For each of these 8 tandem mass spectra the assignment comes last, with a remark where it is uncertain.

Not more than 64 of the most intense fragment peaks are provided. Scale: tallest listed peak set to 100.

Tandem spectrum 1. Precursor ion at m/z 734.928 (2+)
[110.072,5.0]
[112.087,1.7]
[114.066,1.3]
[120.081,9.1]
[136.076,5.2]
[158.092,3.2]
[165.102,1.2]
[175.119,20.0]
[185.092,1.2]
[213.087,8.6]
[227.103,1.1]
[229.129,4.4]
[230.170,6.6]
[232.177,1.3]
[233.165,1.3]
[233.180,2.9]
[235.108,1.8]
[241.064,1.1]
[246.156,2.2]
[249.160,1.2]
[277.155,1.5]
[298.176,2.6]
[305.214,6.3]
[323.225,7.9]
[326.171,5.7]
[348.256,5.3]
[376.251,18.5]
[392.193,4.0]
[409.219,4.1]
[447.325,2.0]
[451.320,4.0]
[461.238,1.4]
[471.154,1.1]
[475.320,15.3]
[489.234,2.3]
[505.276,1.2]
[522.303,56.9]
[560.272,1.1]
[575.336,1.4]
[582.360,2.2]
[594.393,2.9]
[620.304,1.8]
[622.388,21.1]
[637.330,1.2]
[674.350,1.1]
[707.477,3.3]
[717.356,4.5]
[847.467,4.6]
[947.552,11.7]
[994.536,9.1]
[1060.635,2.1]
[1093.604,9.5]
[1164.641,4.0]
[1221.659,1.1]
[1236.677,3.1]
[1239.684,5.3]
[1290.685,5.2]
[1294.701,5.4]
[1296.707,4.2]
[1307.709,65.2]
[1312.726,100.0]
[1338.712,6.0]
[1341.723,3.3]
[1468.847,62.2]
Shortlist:
1) [TMTpro]-AVFIPDIYAR [0.99]
Mods: a TMTpro tag on the N-terminus
Bonds covered: 8 of 9
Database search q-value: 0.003
Measured neutral mass: 1467.841 Da
Peak identities:
[110.072,5.0] "none"
[112.087,1.7] "Imm-R-NH3"
[114.066,1.3] "none"
[120.081,9.1] "Imm-F"
[136.076,5.2] "Imm-Y"
[158.092,3.2] "y1-NH3"
[165.102,1.2] "none"
[175.119,20.0] "y1"
[185.092,1.2] "none"
[213.087,8.6] "none"
[227.103,1.1] "none"
[229.129,4.4] "y2-NH3"
[230.170,6.6] "none"
[232.177,1.3] "none"
[233.165,1.3] "none"
[233.180,2.9] "none"
[235.108,1.8] "none"
[241.064,1.1] "none"
[246.156,2.2] "y2"
[249.160,1.2] "none"
[277.155,1.5] "none"
[298.176,2.6] "none"
[305.214,6.3] "tag ion"
[323.225,7.9] "none"
[326.171,5.7] "IPD internal"
[348.256,5.3] "a1"
[376.251,18.5] "b1"
[392.193,4.0] "y3-NH3"
[409.219,4.1] "y3"
[447.325,2.0] "a2"
[451.320,4.0] "none"
[461.238,1.4] "none"
[471.154,1.1] "none"
[475.320,15.3] "b2"
[489.234,2.3] "PDIY internal"
[505.276,1.2] "y4-NH3"
[522.303,56.9] "y4"
[560.272,1.1] "PDIYA internal"
[575.336,1.4] "none"
[582.360,2.2] "none"
[594.393,2.9] "a3"
[620.304,1.8] "y5-NH3"
[622.388,21.1] "b3"
[637.330,1.2] "y5"
[674.350,1.1] "none"
[707.477,3.3] "none"
[717.356,4.5] "y6-NH3"
[847.467,4.6] "y7"
[947.552,11.7] "b6"
[994.536,9.1] "y8"
[1060.635,2.1] "b7"
[1093.604,9.5] "y9"
[1164.641,4.0] "none"
[1221.659,1.1] "none"
[1236.677,3.1] "none"
[1239.684,5.3] "none"
[1290.685,5.2] "none"
[1294.701,5.4] "none"
[1296.707,4.2] "none"
[1307.709,65.2] "none"
[1312.726,100.0] "none"
[1338.712,6.0] "none"
[1341.723,3.3] "none"
[1468.847,62.2] "parent"

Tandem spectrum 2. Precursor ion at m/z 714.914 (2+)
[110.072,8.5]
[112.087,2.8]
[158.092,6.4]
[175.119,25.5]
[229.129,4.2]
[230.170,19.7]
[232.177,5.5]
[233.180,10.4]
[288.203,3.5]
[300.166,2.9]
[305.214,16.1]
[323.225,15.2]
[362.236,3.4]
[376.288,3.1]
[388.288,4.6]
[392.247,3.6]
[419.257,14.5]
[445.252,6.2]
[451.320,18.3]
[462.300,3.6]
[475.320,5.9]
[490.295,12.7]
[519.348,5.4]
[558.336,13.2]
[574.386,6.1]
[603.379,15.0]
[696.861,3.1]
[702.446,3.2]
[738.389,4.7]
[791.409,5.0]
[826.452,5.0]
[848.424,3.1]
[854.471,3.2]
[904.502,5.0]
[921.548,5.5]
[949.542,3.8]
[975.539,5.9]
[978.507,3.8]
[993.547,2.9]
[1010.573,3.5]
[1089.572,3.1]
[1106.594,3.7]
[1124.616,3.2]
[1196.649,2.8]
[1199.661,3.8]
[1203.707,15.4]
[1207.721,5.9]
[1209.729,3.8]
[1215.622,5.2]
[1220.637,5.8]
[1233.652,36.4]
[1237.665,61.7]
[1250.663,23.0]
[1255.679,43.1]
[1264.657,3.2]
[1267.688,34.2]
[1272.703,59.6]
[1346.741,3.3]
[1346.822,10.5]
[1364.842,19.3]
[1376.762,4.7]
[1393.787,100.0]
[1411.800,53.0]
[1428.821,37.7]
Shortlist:
1) [Acetyl]-MMSPK[TMTpro]GK[TMTpro] [0.40]
2) anything else [0.60]
Measured neutral mass: 1427.813 Da
Peak identities:
[110.072,8.5] "none"
[112.087,2.8] "none"
[158.092,6.4] "none"
[175.119,25.5] "none"
[229.129,4.2] "none"
[230.170,19.7] "none"
[232.177,5.5] "none"
[233.180,10.4] "none"
[288.203,3.5] "none"
[300.166,2.9] "none"
[305.214,16.1] "tag ion"
[323.225,15.2] "none"
[362.236,3.4] "none"
[376.288,3.1] "none"
[388.288,4.6] "none"
[392.247,3.6] "none"
[419.257,14.5] "none"
[445.252,6.2] "none"
[451.320,18.3] "y1"
[462.300,3.6] "none"
[475.320,5.9] "none"
[490.295,12.7] "none"
[519.348,5.4] "y4 2+"
[558.336,13.2] "none"
[574.386,6.1] "none"
[603.379,15.0] "none"
[696.861,3.1] "none"
[702.446,3.2] "none"
[738.389,4.7] "none"
[791.409,5.0] "none"
[826.452,5.0] "none"
[848.424,3.1] "none"
[854.471,3.2] "none"
[904.502,5.0] "none"
[921.548,5.5] "none"
[949.542,3.8] "none"
[975.539,5.9] "none"
[978.507,3.8] "b6"
[993.547,2.9] "none"
[1010.573,3.5] "none"
[1089.572,3.1] "none"
[1106.594,3.7] "none"
[1124.616,3.2] "none"
[1196.649,2.8] "none"
[1199.661,3.8] "none"
[1203.707,15.4] "none"
[1207.721,5.9] "none"
[1209.729,3.8] "none"
[1215.622,5.2] "none"
[1220.637,5.8] "none"
[1233.652,36.4] "none"
[1237.665,61.7] "none"
[1250.663,23.0] "none"
[1255.679,43.1] "none"
[1264.657,3.2] "none"
[1267.688,34.2] "none"
[1272.703,59.6] "none"
[1346.741,3.3] "none"
[1346.822,10.5] "none"
[1364.842,19.3] "none"
[1376.762,4.7] "none"
[1393.787,100.0] "none"
[1411.800,53.0] "none"
[1428.821,37.7] "parent"

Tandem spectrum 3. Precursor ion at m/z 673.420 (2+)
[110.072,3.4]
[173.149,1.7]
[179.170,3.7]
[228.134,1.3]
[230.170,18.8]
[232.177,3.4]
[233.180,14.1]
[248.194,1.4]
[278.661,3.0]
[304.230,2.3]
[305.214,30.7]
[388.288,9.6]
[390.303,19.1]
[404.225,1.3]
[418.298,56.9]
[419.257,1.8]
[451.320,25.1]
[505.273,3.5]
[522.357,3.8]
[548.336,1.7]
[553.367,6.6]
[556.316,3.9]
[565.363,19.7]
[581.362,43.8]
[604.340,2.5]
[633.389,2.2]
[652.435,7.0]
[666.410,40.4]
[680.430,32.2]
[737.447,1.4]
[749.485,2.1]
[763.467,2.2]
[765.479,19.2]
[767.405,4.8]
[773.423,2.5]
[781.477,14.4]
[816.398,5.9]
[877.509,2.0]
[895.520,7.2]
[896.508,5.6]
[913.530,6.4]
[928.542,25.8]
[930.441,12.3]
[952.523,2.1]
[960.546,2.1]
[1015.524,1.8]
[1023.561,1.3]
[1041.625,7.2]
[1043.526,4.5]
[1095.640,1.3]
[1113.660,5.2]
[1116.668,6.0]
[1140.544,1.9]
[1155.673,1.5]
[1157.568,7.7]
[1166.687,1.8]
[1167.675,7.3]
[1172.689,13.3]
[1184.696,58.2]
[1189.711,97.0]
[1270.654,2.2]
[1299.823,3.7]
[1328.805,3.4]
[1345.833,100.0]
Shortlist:
1) [TMTpro]-LYISGGK[TMTpro] [0.30]
2) [TMTpro]-IYISGGK[TMTpro] [0.30]
3) anything else [0.40]
Measured neutral mass: 1344.825 Da
Peak identities under the best match:
[110.072,3.4] "none"
[173.149,1.7] "none"
[179.170,3.7] "none"
[228.134,1.3] "none"
[230.170,18.8] "none"
[232.177,3.4] "none"
[233.180,14.1] "none"
[248.194,1.4] "none"
[278.661,3.0] "none"
[304.230,2.3] "none"
[305.214,30.7] "tag ion"
[388.288,9.6] "none"
[390.303,19.1] "a1"
[404.225,1.3] "none"
[418.298,56.9] "b1"
[419.257,1.8] "none"
[451.320,25.1] "y1"
[505.273,3.5] "none"
[522.357,3.8] "none"
[548.336,1.7] "y3-NH3"
[553.367,6.6] "a2"
[556.316,3.9] "none"
[565.363,19.7] "y3"
[581.362,43.8] "b2"
[604.340,2.5] "none"
[633.389,2.2] "none"
[652.435,7.0] "none"
[666.410,40.4] "none"
[680.430,32.2] "none"
[737.447,1.4] "none"
[749.485,2.1] "none"
[763.467,2.2] "b4-H2O"
[765.479,19.2] "y5"
[767.405,4.8] "none"
[773.423,2.5] "none"
[781.477,14.4] "b4"
[816.398,5.9] "none"
[877.509,2.0] "b6-H2O"
[895.520,7.2] "b6"
[896.508,5.6] "none"
[913.530,6.4] "none"
[928.542,25.8] "y6"
[930.441,12.3] "none"
[952.523,2.1] "none"
[960.546,2.1] "none"
[1015.524,1.8] "none"
[1023.561,1.3] "none"
[1041.625,7.2] "none"
[1043.526,4.5] "none"
[1095.640,1.3] "none"
[1113.660,5.2] "none"
[1116.668,6.0] "none"
[1140.544,1.9] "none"
[1155.673,1.5] "none"
[1157.568,7.7] "none"
[1166.687,1.8] "none"
[1167.675,7.3] "none"
[1172.689,13.3] "none"
[1184.696,58.2] "none"
[1189.711,97.0] "none"
[1270.654,2.2] "none"
[1299.823,3.7] "none"
[1328.805,3.4] "none"
[1345.833,100.0] "parent"

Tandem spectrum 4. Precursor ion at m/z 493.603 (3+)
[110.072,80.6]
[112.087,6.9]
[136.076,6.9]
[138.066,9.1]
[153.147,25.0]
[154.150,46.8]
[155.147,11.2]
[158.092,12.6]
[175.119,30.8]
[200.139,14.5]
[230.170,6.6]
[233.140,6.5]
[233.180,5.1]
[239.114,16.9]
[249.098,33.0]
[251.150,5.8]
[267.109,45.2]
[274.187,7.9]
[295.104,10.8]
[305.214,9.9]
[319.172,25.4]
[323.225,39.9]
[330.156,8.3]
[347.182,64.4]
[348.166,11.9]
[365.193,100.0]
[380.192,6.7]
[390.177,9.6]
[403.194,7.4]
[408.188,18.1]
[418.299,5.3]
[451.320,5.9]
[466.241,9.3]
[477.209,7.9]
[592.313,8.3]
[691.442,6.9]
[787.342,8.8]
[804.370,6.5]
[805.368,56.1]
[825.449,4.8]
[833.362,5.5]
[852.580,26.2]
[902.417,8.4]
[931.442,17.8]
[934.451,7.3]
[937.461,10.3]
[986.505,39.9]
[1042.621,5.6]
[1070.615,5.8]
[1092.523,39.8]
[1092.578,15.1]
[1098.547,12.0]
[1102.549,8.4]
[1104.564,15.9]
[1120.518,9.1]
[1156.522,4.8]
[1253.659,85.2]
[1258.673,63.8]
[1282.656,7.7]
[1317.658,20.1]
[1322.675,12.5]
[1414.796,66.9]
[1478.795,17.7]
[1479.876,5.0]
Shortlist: unknown
Measured neutral mass: 1477.787 Da

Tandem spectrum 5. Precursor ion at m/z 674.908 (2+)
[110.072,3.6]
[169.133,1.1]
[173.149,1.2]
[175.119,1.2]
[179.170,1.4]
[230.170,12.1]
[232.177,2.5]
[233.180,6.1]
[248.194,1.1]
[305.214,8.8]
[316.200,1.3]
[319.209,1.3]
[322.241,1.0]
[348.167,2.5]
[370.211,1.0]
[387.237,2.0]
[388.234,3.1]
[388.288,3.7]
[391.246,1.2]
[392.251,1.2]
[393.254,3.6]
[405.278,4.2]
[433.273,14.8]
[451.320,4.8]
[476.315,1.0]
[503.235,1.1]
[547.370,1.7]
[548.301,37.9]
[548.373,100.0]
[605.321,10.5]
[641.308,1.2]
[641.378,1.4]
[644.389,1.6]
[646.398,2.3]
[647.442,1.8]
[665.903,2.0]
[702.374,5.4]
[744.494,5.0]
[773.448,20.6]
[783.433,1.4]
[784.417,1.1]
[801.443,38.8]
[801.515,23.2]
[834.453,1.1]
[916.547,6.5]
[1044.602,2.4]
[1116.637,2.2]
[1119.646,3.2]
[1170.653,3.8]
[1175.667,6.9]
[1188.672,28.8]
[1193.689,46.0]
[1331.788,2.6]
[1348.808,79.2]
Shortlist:
1) [TMTpro]-QDGPVPK[TMTpro] [0.95]
Mods: a TMTpro tag on the N-terminus and a TMTpro tag on K7
Bonds covered: 6 of 6
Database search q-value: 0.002
Measured neutral mass: 1347.801 Da
Peak identities:
[110.072,3.6] "none"
[169.133,1.1] "none"
[173.149,1.2] "none"
[175.119,1.2] "none"
[179.170,1.4] "none"
[230.170,12.1] "none"
[232.177,2.5] "none"
[233.180,6.1] "none"
[248.194,1.1] "none"
[305.214,8.8] "tag ion"
[316.200,1.3] "none"
[319.209,1.3] "none"
[322.241,1.0] "none"
[348.167,2.5] "none"
[370.211,1.0] "none"
[387.237,2.0] "none"
[388.234,3.1] "none"
[388.288,3.7] "none"
[391.246,1.2] "none"
[392.251,1.2] "none"
[393.254,3.6] "none"
[405.278,4.2] "a1"
[433.273,14.8] "b1"
[451.320,4.8] "y1"
[476.315,1.0] "none"
[503.235,1.1] "none"
[547.370,1.7] "none"
[548.301,37.9] "b2"
[548.373,100.0] "y2"
[605.321,10.5] "b3"
[641.308,1.2] "none"
[641.378,1.4] "none"
[644.389,1.6] "none"
[646.398,2.3] "none"
[647.442,1.8] "y3"
[665.903,2.0] "parent-H2O 2+"
[702.374,5.4] "b4"
[744.494,5.0] "y4"
[773.448,20.6] "a5"
[783.433,1.4] "b5-H2O"
[784.417,1.1] "b5-NH3"
[801.443,38.8] "b5"
[801.515,23.2] "y5"
[834.453,1.1] "none"
[916.547,6.5] "y6"
[1044.602,2.4] "none"
[1116.637,2.2] "none"
[1119.646,3.2] "none"
[1170.653,3.8] "none"
[1175.667,6.9] "none"
[1188.672,28.8] "none"
[1193.689,46.0] "none"
[1331.788,2.6] "none"
[1348.808,79.2] "parent"

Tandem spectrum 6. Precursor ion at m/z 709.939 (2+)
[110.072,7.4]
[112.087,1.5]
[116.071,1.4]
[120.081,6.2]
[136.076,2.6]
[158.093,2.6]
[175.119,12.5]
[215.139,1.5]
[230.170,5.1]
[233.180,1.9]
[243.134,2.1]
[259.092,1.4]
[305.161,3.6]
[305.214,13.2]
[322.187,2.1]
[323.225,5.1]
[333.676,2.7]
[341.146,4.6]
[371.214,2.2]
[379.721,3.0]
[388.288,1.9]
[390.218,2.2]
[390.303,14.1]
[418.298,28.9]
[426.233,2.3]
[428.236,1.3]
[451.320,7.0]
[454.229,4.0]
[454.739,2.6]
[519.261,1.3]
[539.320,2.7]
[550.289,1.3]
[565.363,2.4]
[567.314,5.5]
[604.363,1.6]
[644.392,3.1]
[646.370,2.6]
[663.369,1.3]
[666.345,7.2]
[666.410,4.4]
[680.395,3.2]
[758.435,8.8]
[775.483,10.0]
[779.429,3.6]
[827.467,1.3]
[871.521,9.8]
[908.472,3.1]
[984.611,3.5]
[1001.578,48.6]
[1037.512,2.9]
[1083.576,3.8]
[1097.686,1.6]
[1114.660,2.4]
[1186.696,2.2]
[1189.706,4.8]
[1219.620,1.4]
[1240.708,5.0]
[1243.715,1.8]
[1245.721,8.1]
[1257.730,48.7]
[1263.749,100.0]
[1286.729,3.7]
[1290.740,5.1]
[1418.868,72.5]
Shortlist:
1) [TMTpro]-IPENLLIFR [0.95]
Mods: a TMTpro tag on the N-terminus
Bonds covered: 7 of 8
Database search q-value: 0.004
Measured neutral mass: 1417.863 Da
Peak identities:
[110.072,7.4] "none"
[112.087,1.5] "Imm-R-NH3"
[116.071,1.4] "none"
[120.081,6.2] "Imm-F"
[136.076,2.6] "none"
[158.093,2.6] "y1-NH3"
[175.119,12.5] "y1"
[215.139,1.5] "none"
[230.170,5.1] "none"
[233.180,1.9] "none"
[243.134,2.1] "none"
[259.092,1.4] "none"
[305.161,3.6] "y2-NH3"
[305.214,13.2] "tag ion"
[322.187,2.1] "y2"
[323.225,5.1] "none"
[333.676,2.7] "none"
[341.146,4.6] "PEN internal"
[371.214,2.2] "none"
[379.721,3.0] "none"
[388.288,1.9] "none"
[390.218,2.2] "none"
[390.303,14.1] "a1"
[418.298,28.9] "b1"
[426.233,2.3] "none"
[428.236,1.3] "none"
[451.320,7.0] "none"
[454.229,4.0] "PENL internal"
[454.739,2.6] "none"
[519.261,1.3] "none"
[539.320,2.7] "none"
[550.289,1.3] "none"
[565.363,2.4] "none"
[567.314,5.5] "PENLL internal"
[604.363,1.6] "none"
[644.392,3.1] "b3"
[646.370,2.6] "none"
[663.369,1.3] "none"
[666.345,7.2] "none"
[666.410,4.4] "none"
[680.395,3.2] "PENLLI internal"
[758.435,8.8] "b4"
[775.483,10.0] "y6"
[779.429,3.6] "none"
[827.467,1.3] "none"
[871.521,9.8] "b5"
[908.472,3.1] "none"
[984.611,3.5] "b6"
[1001.578,48.6] "y8"
[1037.512,2.9] "none"
[1083.576,3.8] "none"
[1097.686,1.6] "b7"
[1114.660,2.4] "none"
[1186.696,2.2] "none"
[1189.706,4.8] "none"
[1219.620,1.4] "none"
[1240.708,5.0] "none"
[1243.715,1.8] "none"
[1245.721,8.1] "none"
[1257.730,48.7] "none"
[1263.749,100.0] "none"
[1286.729,3.7] "none"
[1290.740,5.1] "none"
[1418.868,72.5] "parent"

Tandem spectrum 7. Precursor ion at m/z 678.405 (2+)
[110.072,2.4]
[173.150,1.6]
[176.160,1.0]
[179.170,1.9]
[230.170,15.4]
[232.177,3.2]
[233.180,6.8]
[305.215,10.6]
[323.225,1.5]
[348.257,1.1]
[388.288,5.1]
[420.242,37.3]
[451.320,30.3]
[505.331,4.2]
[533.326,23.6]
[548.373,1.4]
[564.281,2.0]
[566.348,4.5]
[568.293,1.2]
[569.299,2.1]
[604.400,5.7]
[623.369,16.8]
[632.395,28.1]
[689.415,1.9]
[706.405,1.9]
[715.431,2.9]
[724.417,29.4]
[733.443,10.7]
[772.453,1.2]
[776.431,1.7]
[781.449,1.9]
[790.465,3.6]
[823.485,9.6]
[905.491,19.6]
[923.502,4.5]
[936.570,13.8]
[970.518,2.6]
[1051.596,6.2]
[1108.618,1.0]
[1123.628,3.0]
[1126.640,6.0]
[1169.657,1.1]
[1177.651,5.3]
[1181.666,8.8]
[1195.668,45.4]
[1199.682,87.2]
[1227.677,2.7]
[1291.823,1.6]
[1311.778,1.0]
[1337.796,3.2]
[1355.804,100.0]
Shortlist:
1) [TMTpro]-DLVTGDK[TMTpro] [0.95]
Mods: a TMTpro tag on the N-terminus and a TMTpro tag on K7
Bonds covered: 6 of 6
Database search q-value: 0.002
Measured neutral mass: 1354.795 Da
Peak identities:
[110.072,2.4] "none"
[173.150,1.6] "none"
[176.160,1.0] "none"
[179.170,1.9] "none"
[230.170,15.4] "none"
[232.177,3.2] "none"
[233.180,6.8] "none"
[305.215,10.6] "tag ion"
[323.225,1.5] "none"
[348.257,1.1] "none"
[388.288,5.1] "none"
[420.242,37.3] "b1"
[451.320,30.3] "y1"
[505.331,4.2] "a2"
[533.326,23.6] "b2"
[548.373,1.4] "none"
[564.281,2.0] "none"
[566.348,4.5] "y2"
[568.293,1.2] "none"
[569.299,2.1] "none"
[604.400,5.7] "a3"
[623.369,16.8] "y3"
[632.395,28.1] "b3"
[689.415,1.9] "none"
[706.405,1.9] "y4-H2O"
[715.431,2.9] "b4-H2O"
[724.417,29.4] "y4"
[733.443,10.7] "b4"
[772.453,1.2] "b5-H2O"
[776.431,1.7] "none"
[781.449,1.9] "none"
[790.465,3.6] "b5"
[823.485,9.6] "y5"
[905.491,19.6] "b6"
[923.502,4.5] "none"
[936.570,13.8] "y6"
[970.518,2.6] "none"
[1051.596,6.2] "none"
[1108.618,1.0] "none"
[1123.628,3.0] "none"
[1126.640,6.0] "none"
[1169.657,1.1] "none"
[1177.651,5.3] "none"
[1181.666,8.8] "none"
[1195.668,45.4] "none"
[1199.682,87.2] "none"
[1227.677,2.7] "none"
[1291.823,1.6] "none"
[1311.778,1.0] "none"
[1337.796,3.2] "none"
[1355.804,100.0] "parent"

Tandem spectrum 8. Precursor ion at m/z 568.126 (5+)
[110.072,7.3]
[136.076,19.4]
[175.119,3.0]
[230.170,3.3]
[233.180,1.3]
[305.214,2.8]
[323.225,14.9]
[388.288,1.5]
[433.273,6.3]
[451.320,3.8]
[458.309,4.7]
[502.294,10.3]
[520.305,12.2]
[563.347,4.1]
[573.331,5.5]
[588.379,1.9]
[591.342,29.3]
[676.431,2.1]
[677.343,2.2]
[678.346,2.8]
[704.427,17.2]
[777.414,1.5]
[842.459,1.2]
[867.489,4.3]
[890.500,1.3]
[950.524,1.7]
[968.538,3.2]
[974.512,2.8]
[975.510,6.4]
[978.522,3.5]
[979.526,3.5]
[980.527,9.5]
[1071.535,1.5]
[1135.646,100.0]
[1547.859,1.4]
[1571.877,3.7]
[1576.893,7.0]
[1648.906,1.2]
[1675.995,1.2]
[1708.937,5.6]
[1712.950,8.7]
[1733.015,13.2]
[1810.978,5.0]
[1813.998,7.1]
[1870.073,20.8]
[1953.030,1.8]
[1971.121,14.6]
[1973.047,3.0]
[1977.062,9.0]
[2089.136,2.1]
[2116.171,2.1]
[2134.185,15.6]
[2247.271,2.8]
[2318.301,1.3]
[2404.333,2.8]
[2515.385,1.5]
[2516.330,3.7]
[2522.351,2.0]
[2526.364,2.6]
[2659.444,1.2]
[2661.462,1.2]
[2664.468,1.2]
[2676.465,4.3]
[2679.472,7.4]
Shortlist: not identified
Measured neutral mass: 2835.594 Da

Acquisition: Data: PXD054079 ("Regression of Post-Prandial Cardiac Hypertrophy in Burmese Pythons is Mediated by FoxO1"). Sample organism: Python bivittatus. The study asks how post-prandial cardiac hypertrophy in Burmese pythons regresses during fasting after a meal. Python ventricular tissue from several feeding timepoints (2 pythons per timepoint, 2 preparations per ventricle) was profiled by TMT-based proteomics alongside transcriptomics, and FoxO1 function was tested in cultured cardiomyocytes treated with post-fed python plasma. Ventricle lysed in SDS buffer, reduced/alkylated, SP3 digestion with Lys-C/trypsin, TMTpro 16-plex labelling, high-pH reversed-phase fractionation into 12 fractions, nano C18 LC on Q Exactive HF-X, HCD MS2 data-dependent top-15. Protein digestion was performed with trypsin. Data acquired on Q Exactive HF-X. Fragment peaks have been charge-reduced to 1+ wherever their charge could be determined.